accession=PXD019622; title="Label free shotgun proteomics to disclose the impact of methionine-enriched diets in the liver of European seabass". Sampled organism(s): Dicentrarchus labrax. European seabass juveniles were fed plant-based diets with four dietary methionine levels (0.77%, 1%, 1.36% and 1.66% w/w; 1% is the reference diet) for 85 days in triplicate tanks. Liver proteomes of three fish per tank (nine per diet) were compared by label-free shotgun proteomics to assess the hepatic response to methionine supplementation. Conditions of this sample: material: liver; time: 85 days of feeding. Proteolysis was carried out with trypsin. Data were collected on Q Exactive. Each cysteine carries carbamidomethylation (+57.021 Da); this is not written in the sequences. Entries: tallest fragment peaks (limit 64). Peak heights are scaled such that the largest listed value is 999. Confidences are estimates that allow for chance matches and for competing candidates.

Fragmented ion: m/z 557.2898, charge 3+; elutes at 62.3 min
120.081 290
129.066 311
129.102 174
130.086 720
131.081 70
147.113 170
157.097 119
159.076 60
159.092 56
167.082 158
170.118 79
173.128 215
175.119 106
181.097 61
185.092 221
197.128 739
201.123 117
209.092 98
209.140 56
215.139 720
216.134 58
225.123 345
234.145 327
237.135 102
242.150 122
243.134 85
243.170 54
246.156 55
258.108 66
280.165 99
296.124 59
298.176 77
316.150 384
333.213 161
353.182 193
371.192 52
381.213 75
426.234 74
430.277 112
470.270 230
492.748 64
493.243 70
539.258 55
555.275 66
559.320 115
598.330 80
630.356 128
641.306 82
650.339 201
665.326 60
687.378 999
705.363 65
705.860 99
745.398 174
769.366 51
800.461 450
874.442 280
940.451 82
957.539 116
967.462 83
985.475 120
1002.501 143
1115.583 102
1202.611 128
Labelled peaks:
120.081  Imm-F
129.102  y1-H2O
130.086  y1-NH3
147.113  y1
157.097  internal PS-CO
167.082  internal PS-H2O
173.128  internal SL-CO
185.092  internal PS
201.123  internal SL
209.140  internal HV-CO
215.139  a2
216.134  y2-H2O
225.123  b2-H2O
234.145  y2
237.135  internal HV
242.150  internal IQ
243.134  b2
258.108  internal QE
280.165  internal PSL-H2O
298.176  internal PSL
333.213  y3
353.182  b3-H2O
371.192  b3
426.234  internal IQPS
470.270  y4
492.748  y8-H2O 2+
493.243  y8-NH3 2+
555.275  b5
598.330  y5
650.339  y11 2+
705.363  y12-H2O 2+
705.860  y12-NH3 2+
745.398  y6
874.442  y7
985.475  y8-NH3
1002.501  y8
1115.583  y9
1202.611  y10
Plausible peptides:
1) EIQPSLQEFQHVSK | very strong
Modifications: none
Formula: C74H116N20O24
Theoretical neutral mass: 1668.8471 Da
Precursor mass error: +0.3 ppm
Intensity explained: 59%
Observed mass: 1668.848 Da
Residues whose order the peaks leave open: E1-I2